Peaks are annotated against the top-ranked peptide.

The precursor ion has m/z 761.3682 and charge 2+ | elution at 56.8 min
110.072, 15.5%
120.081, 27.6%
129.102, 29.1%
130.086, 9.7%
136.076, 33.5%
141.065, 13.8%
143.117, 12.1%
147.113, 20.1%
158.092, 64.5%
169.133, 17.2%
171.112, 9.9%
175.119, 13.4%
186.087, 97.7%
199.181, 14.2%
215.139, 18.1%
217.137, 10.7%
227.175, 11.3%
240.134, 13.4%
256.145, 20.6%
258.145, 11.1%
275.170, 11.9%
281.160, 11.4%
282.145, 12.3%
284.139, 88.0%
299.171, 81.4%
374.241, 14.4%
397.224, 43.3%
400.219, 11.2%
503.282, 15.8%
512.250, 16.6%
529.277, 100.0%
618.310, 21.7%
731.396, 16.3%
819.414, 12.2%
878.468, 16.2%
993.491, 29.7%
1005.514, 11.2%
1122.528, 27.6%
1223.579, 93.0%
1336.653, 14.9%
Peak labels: 147.113 (y1) | 275.170 (y2) | 374.241 (y3) | 503.282 (y4) | 618.310 (y5) | 731.396 (y6) | 878.468 (y7) | 993.491 (y8) | 1122.528 (y9) | 1223.579 (y10) | 1336.653 (y11) | 186.087 (b2) | 299.171 (b3) | 400.219 (b4) | 129.102 (y1-H2O) | 130.086 (y1-NH3) | 258.145 (y2-NH3) | 281.160 (b3-H2O) | 282.145 (b3-NH3) | 158.092 (a2) | 215.139 (internal IT) | 120.081 (F immonium)
Candidate: NAITEDFLDEVQK
Certainty: 0.90
Modified residues: none; Molecular formula: C66H104N16O25; Calculated monoisotopic mass: 1520.7359 Da; Precursor mass error: -9.2 ppm; Intensity explained: 59%; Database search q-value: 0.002; Protein match: Aminopeptidase (PSYICH_LOCUS8966, A0A9P0D0I1); Position in protein: 475-487; Organism: Psylliodes chrysocephalus; Measured neutral mass: 1520.722 Da; Stretches of unproven order: N1-A2

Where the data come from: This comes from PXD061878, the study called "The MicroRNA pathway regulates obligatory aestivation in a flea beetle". The sample originates from Psylliodes chrysocephalus. Experimental condition: material: whole body, adult females (pool of 4). Digestion was done with trypsin. Setup: Q Exactive, HCD.